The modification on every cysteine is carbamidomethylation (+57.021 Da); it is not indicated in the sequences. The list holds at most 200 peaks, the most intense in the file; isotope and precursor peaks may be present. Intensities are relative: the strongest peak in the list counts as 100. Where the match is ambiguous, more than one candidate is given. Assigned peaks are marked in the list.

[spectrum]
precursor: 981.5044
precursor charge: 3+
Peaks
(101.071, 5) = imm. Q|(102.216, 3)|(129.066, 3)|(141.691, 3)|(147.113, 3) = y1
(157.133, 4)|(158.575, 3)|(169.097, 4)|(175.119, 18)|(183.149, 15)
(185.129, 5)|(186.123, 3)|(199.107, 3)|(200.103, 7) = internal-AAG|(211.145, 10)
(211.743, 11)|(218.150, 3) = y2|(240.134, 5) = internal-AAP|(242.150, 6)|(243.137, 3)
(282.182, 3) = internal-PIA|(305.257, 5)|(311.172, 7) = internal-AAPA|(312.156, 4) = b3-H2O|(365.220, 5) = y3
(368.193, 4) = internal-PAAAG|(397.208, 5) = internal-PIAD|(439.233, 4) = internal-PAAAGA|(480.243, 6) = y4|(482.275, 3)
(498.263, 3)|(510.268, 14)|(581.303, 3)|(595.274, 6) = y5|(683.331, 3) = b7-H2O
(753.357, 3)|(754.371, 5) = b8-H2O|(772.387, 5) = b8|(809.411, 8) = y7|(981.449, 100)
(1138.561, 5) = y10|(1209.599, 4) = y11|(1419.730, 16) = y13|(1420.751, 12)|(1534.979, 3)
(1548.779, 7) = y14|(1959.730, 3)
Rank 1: ESLQATAAPAAAGAAIEPIADTITIDDFAK
Confidence in the match: 0.90
Mods: none
Elemental formula: C129H208N32O46
Monoisotopic mass: 2941.4920 Da
Source protein: Methionine--tRNA ligase (metG, Q0K7K0)
Protein positions: 554-583
Taxon: Cupriavidus necator

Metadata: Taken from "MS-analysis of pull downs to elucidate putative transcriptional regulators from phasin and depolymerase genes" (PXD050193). Sampled organism(s): Cupriavidus necator H16. The digestion used trypsin. Data were collected on Q Exactive HF. Where isotope peaks gave a fragment's charge, it was converted to its singly charged m/z.